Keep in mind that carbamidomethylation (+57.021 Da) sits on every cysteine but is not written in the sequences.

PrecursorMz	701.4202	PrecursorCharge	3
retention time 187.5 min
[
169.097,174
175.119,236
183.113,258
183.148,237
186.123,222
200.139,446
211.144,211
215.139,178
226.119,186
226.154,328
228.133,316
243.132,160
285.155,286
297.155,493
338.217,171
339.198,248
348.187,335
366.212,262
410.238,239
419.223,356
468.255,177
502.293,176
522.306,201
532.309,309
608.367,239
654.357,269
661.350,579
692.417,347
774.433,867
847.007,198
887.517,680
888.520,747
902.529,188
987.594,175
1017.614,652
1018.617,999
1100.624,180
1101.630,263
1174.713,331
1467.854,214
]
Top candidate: unassigned

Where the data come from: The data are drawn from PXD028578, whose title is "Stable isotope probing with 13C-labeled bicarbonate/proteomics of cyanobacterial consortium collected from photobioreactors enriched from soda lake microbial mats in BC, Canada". Experimental condition: organism: cyanobacterial consortium (Candidatus Phormidium alkaliphilum with heterotrophic bacteria); material: cell pellet; treatment: 13C-bicarbonate (2% 13C); setting: stirred photobioreactor, 16:8 h light:dark. The sample was digested using trypsin. Tandem mass spectra were obtained on Q Exactive by means of HCD fragmentation.